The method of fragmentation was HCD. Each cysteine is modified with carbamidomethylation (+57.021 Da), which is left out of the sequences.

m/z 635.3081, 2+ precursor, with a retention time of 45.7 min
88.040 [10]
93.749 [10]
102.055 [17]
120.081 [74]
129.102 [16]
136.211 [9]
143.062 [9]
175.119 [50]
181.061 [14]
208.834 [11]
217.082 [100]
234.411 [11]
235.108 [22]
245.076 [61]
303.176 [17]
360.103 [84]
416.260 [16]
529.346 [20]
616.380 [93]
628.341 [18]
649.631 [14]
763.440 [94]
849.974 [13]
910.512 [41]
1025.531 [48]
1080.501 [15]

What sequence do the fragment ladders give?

The precursor ion at m/z 635.3081 carries charge 2+, so its neutral mass is 1268.602 Da.

y-ion ladder, read starting at the C-terminus, from H2O plus a proton (19.018):
y1 175.119: +156.101 = R
y2 303.176: +128.057 = Q
y3 416.260: +113.084 = L/I
y4 529.346: +113.086 = L/I
y5 616.380: +87.034 = S
y6 763.440: +147.060 = F
y7 910.512: +147.072 = F
y8 1025.531: +115.019 = D
How far from the last y ion to MH+? 244.08 = maybe D + E, or M(+15.99) + P; order not shown

b series read N-terminus first; origin at a proton (1.007):
b2 245.076: +244.069 = maybe D + E, or M(+15.99) + P; order not shown
b3 360.103: +115.027 = D

Together the steps give [244.069]DFFSLLQR, with each open stretch written as its mass. L stands for leucine or isoleucine, which have the same mass.

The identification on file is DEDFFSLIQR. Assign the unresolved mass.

DE accounts for the 244.069 gap (calc. 244.070).
Total: 1268.604 Da calculated, 1268.602 Da from the precursor.

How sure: very strong
What each peak is: 175.119 y1; 303.176 y2; 416.260 y3; 529.346 y4; 616.380 y5; 763.440 y6; 910.512 y7; 1025.531 y8; 245.076 b2; 360.103 b3; 88.040 a1; 217.082 a2; 235.108 int FS; 102.055 immonium E; 120.081 immonium F